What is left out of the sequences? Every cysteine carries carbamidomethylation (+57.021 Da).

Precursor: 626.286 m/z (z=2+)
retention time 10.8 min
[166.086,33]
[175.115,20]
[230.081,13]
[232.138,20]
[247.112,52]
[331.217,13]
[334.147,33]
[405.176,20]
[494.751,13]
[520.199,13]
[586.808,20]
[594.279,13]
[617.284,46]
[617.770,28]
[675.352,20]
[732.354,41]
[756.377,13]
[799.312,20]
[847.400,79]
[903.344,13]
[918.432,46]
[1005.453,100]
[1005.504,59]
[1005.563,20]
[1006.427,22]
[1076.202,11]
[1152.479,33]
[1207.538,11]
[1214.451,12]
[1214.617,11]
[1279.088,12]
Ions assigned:
y1: 175.115
y2: 232.138
y3: 331.217
y6: 675.352
y7: 732.354
y8: 847.400
y9: 918.432
y10: 1005.453
y11: 1152.479
b2: 247.112
b3: 334.147
b4: 405.176
b5: 520.199
b9-H2O: 903.344
p-CH4SO++: 594.279
p-H2O++: 617.284
p-NH3++: 617.770
Top hit: VM[+15.9949]SADGNTEVGR (very strong)
Molecular formula: C48H82N16O21S
Theoretical neutral mass: 1250.5561 Da
Share of listed intensity explained: 69%
Backbone bonds with an ion: 9 of 11
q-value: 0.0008
Residues the ladder does not order: N7-E9

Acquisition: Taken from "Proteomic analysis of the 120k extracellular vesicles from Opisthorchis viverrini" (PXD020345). The sample analysed here came from Opisthorchis viverrini. Sample conditions: material: 120k extracellular vesicles from adult worm excretory/secretory products; medium: RPMI 1640 with 1% glucose; extract: intravesicular cargo proteins (sonication release); fraction: gel slice 5. The protein sample was treated with trypsin for digestion. Source instrument: TripleTOF 6600.